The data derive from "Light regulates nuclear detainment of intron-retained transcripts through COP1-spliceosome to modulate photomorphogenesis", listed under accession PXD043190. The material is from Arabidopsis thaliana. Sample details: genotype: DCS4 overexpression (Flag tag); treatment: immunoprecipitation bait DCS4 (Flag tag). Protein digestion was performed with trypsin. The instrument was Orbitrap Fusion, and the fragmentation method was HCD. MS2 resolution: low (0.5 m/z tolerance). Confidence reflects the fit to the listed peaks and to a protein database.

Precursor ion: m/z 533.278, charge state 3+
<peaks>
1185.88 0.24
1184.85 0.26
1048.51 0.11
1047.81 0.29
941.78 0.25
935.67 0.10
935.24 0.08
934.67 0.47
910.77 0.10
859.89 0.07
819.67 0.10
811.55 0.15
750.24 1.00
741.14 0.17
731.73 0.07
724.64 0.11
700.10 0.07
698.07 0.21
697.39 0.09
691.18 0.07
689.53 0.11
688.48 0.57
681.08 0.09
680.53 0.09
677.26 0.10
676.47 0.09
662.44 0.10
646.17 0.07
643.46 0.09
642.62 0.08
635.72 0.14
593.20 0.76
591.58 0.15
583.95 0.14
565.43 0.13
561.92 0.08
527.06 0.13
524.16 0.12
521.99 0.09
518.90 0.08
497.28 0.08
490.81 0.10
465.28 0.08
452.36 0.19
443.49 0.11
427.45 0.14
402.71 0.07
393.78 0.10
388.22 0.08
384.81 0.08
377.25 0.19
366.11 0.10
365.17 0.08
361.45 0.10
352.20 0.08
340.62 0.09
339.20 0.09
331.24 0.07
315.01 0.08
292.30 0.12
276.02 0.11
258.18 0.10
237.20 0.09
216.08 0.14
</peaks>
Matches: {"VSQVHIDMPTLTEK": "99%"}
Mods: none
Molecular formula: C69H116N18O23S
Theoretical neutral mass: 1596.8181 Da
Share of listed intensity explained: 45%
Observed mass: 1596.812 Da
Cleavage: one end was not made by the enzyme
Order not shown by the fragments: S2-Q3, T10-L11, T12-K14
Annotated peaks: y3 (377.25) | y5 (591.58) | y6 (688.48) | y7 (819.67) | y8 (934.67) | y9 (1047.81) | y10 (1184.85) | y10(2+) (593.20) | y11(2+) (642.62) | y13(2+) (750.24) | b8 (910.77) | y6 iso1 (689.53) | y10 iso1 (1185.88)